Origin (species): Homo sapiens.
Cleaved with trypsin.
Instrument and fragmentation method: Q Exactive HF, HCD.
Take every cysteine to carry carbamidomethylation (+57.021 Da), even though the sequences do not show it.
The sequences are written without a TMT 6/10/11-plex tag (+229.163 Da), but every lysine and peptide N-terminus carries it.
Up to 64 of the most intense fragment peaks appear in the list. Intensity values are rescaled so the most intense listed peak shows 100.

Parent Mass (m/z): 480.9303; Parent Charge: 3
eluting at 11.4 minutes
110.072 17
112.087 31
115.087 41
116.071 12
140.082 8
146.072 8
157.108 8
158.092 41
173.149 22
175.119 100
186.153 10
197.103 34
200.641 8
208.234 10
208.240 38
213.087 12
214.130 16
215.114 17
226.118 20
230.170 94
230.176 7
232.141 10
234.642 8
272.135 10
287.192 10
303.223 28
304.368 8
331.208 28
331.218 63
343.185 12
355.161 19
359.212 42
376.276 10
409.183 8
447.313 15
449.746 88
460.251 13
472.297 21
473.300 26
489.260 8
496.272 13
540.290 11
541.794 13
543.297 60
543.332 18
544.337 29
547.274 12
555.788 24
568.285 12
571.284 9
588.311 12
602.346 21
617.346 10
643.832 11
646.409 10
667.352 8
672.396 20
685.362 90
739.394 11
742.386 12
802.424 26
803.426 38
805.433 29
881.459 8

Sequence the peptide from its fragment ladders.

The precursor is at m/z 480.9303, its charge is 3+, and its neutral mass is 1439.769 Da.

y ladder, starting at 19.018 for water plus a proton, read from the C-terminus:
y1 175.119: +156.101 = R
y2 232.141: +57.022 = G
y3 331.208: +99.067 = V
y4 460.251: +129.043 = E
y5 588.311: +128.060 = Q
y6 685.362: +97.051 = P
Taking the last y ion from MH+ leaves 755.41 = residues not identified by this step

Start at 1.007 (a proton) and follow the b series from the N-terminus:
b1 331.218: +330.211 = T with the terminal +229.16
b3 543.297: +212.079 = a gap consistent with D + P

b 543.297 plus y 685.362 differs from the neutral mass plus two protons by 213.12 = a gap consistent with G + R, or N + V

Sequence with mass gaps: T{212.079}{213.12}PQEVGR.

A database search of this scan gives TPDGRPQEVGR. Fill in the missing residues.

- PD: calculated 212.080, observed 212.079
- GR: calculated 213.123, observed 213.12
Total: 1439.768 Da calculated, 1439.769 Da from the precursor.

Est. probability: 99%
Assigned peaks: imm(R-NH3) = 112.087; y1-H2O = 157.108; y1-NH3 = 158.092; y1 = 175.119; internal PD = 213.087; y2-H2O = 214.130; y2-NH3 = 215.114; internal PQ = 226.118; cleaved tag = 230.170; y2 = 232.141; a1 = 303.223; y3 = 331.208; b1 = 331.218; y6 2+ = 343.185; internal PQE = 355.161; y8 2+ = 449.746; y4 = 460.251; b3 = 543.297; b8-NH3 2+ = 547.274; b8 2+ = 555.788; y5-NH3 = 571.284; y5 = 588.311; y6-H2O = 667.352; y6 = 685.362; b5-NH3 = 739.394; y8-NH3 = 881.459